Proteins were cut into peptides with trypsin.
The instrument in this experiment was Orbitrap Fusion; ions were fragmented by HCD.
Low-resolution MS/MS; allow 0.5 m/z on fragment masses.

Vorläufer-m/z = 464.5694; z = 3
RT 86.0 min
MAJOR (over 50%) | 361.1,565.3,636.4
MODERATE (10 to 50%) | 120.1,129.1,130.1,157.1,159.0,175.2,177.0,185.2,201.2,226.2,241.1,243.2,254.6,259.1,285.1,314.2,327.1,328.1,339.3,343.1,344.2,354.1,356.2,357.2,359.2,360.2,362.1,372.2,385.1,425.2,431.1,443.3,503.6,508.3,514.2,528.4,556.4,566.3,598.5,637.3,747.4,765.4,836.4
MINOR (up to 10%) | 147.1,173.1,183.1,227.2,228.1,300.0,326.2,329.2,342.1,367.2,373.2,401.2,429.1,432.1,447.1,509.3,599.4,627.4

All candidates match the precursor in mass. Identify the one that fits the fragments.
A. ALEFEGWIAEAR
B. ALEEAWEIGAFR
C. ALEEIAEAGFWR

Chosen: C (ALEEIAEAGFWR). A count of matched b and y ions gives 4 for A, 5 for B and 13 for C.

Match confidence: confident, 99%
Identified fragments:
175.2 y1+
361.1 y2+
508.3 y3+
254.6 y3++
565.3 y4+
636.4 y5+
765.4 y6+
836.4 y7+
185.2 b2+
443.3 b4+
556.4 b5+
627.4 b6+
344.2 y2-NH3+
425.2 b4-H2O+
528.4 a5+
157.1 a2+ or y1-H2O+
314.2 b3+ or b6++
120.1 F immonium
159.0 W immonium
362.1 y2+ 13C
509.3 y3+ 13C
566.3 y4+ 13C
637.3 y5+ 13C